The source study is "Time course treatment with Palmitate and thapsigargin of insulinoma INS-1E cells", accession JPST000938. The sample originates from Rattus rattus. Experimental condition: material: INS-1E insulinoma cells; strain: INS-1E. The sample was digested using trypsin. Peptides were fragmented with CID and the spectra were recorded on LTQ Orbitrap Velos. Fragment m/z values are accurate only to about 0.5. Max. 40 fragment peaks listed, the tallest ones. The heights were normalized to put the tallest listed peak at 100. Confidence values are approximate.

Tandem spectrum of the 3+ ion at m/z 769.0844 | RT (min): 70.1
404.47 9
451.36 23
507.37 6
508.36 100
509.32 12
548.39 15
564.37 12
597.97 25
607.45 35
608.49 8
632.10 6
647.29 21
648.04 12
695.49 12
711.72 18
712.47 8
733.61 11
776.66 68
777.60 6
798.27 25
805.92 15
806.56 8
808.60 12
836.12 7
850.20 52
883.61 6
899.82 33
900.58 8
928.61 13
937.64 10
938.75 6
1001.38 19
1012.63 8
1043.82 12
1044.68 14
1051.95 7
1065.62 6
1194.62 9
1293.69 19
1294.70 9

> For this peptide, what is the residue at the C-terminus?
K (lysine).

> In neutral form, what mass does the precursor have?
That works out to 2304.231 Da: (m/z − 1.00728) × 3.

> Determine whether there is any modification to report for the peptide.
Yes, the peptide has an iTRAQ 8-plex tag on the N-terminus and an iTRAQ 8-plex tag on K14.

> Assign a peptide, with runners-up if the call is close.
[iTRAQ8plex]-VQYLEQEVEEFVGK[iTRAQ8plex]
How sure: very high
Competing matches: n/a

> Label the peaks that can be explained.
y1 451.36
y2 508.36
y3 607.45
y5 883.61
y6 1012.63
y11^2 805.92
b3 695.49
b4 808.60
b5 937.64
b6 1065.62
b7 1194.62
b7^2 597.97
b8 1293.69
b8^2 647.29
b9^2 711.72
b10^2 776.66
b11^2 850.20
b12^2 899.82
y2 M+1 509.32
y3 M+1 608.49
b5 M+1 938.75
b8 M+1 1294.70